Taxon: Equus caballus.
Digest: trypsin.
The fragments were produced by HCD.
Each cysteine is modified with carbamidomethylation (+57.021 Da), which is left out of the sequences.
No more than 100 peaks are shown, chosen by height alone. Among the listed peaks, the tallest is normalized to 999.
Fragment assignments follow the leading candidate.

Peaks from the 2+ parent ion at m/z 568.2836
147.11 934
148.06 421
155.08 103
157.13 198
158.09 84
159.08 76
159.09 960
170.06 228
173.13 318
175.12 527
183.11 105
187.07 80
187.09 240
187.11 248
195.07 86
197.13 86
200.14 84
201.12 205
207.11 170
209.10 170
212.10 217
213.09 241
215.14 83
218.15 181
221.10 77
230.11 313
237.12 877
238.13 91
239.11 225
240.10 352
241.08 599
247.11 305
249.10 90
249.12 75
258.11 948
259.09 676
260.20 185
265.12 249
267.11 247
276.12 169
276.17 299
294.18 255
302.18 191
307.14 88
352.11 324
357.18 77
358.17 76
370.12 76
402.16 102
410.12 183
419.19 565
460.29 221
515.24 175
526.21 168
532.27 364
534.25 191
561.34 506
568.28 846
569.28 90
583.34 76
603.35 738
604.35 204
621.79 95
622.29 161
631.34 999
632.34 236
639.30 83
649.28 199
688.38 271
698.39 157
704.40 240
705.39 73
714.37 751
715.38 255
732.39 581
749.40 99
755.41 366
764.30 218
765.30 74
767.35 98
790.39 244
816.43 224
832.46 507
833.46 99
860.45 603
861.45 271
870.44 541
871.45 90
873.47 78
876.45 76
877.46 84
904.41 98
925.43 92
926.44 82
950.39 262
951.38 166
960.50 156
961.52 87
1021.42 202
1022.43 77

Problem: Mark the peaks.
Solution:
148.06 → y1 +E
276.12 → y2 +Q
873.47 → y7
419.19 → b3 +MMR
532.27 → b4 +L
631.34 → b5 +V
732.39 → b6 +T
860.45 → b7 +Q
258.11 → y2-H2O
259.09 → y2-NH3
402.16 → b3-NH3
515.24 → b4-NH3
714.37 → b6-H2O
603.35 → a5
704.40 → a6
832.46 → a7
358.17 → internal-TQQ
604.35 → a5+i
632.34 → b5+i
715.38 → b6-H2O+i
833.46 → a7+i
861.45 → b7+i

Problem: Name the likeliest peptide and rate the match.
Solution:
  MMRLVTQQE (99%)